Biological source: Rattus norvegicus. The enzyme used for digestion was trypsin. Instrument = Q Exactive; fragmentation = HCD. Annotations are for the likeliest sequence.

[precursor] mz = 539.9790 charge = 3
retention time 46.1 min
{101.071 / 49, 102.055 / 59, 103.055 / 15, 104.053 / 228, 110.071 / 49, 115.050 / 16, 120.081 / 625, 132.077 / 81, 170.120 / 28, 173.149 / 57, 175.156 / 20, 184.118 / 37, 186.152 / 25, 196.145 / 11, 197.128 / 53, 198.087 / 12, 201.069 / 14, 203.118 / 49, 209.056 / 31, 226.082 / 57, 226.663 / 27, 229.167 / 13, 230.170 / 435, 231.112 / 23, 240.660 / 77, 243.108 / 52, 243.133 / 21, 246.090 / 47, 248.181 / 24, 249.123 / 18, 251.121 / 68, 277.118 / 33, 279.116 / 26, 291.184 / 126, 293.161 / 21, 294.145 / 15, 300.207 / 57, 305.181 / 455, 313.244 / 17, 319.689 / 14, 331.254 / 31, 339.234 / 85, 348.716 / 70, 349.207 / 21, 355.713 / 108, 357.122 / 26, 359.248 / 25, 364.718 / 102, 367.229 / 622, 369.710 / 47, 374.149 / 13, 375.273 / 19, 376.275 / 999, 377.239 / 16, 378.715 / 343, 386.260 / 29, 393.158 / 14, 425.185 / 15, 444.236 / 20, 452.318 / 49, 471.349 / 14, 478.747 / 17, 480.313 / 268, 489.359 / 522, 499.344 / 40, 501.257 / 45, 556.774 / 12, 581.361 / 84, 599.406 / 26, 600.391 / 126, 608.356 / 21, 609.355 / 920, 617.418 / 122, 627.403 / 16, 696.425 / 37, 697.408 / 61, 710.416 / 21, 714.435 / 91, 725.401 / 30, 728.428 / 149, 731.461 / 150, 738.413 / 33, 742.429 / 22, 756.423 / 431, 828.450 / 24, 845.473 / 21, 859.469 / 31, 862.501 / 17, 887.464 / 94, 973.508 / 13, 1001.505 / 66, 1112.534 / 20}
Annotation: 376.275 -> y1; 609.355 -> b3; 120.081 -> Imm-F; 367.229 -> b1; 489.359 -> y2; 305.181 -> b3 2+; 230.170 -> tag ion; 756.423 -> b4; 378.715 -> b4 2+; 480.313 -> b2; 104.053 -> Imm-M; 731.461 -> y4; 728.428 -> a4; 600.391 -> y3-NH3; 617.418 -> y3; 887.464 -> b5; 714.435 -> y4-NH3; 339.234 -> a1; 581.361 -> a3; 240.660 -> b2 2+; 251.121 -> internal FM-CO; 1001.505 -> b6; 102.055 -> Imm-E; 243.108 -> internal NQ; 110.071 -> Imm-H; 101.071 -> Imm-Q; 452.318 -> a2; 369.710 -> b4-H2O 2+; 246.090 -> internal MN; 501.257 -> b6 2+; 184.118 -> b1 2+; 738.413 -> b4-H2O; 277.118 -> internal EF; 859.469 -> a5; 599.406 -> y3-H2O; 279.116 -> internal FM; 359.248 -> y1-NH3; 845.473 -> y5-NH3; 243.133 -> internal LE; 1112.534 -> b7-NH3; 444.236 -> b5 2+; 249.123 -> internal EF-CO; 862.501 -> y5; 393.158 -> internal FMN; 471.349 -> y2-H2O; 374.149 -> internal MNQ; 973.508 -> a6; 556.774 -> b7-NH3 2+
Plausible peptides: {"(+229.16)-HLEFMNQLK(+229.16)": "99%"}
Modifications: a TMT 6/10/11-plex tag on the N-terminus and a TMT 6/10/11-plex tag on K9
Theoretical neutral mass: 1616.9114 Da
Bonds covered: 8 of 8
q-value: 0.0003
Measured neutral mass: 1616.915 Da